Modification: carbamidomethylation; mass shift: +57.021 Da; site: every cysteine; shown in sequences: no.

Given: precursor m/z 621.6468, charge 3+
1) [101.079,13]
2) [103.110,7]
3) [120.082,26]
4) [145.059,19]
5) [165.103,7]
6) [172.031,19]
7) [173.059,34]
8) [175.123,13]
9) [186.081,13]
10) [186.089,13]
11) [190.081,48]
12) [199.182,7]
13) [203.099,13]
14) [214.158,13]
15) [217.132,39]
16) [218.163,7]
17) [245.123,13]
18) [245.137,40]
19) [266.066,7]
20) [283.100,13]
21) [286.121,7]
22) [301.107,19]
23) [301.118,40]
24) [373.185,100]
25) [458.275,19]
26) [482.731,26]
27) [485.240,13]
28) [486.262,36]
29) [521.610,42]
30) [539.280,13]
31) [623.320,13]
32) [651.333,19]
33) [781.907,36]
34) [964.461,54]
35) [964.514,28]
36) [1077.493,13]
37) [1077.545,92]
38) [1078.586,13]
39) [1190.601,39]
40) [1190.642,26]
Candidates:
* DGQPFQIIGGDLHYFR [0.90]
Modified residues: none; Formula: C86H123N23O24; Theoretical neutral mass: 1861.9111 Da; Precursor mass error: +4.0 ppm; Intensity explained: 57%; Neutral mass: 1861.919 Da
Peak identities: QPF internal = 373.19; y9 = 1077.55; y8 = 964.46; y13^3 = 521.61; b3 = 301.12; y13^2 = 781.91; b2 = 173.06; imm. F = 120.08; y8^2 = 482.73; y10 = 1190.64; a2 = 145.06; y11-17^2 = 651.33; y1 = 175.12; GQ internal = 186.09; b3-18 = 283.10; y3 = 485.24; y9^2 = 539.28

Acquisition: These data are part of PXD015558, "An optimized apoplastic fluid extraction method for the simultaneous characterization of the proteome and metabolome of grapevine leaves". The sample derives from Vitis vinifera. Apoplastic fluid from vacuum-infiltrated leaves; proteins precipitated with ammonium acetate in methanol, separated by 1D gel into two fractions, in-gel trypsin digestion; nanoLC425 Eksigent coupled to a TripleTOF 6600, search against NCBI Vitis vinifera. Recorded for this sample: material: leaf apoplastic fluid; extract: apoplastic proteins, methanol/ammonium acetate precipitated, in-gel trypsin digest. The peptides result from digestion with trypsin. Spectrometer: TripleTOF 6600.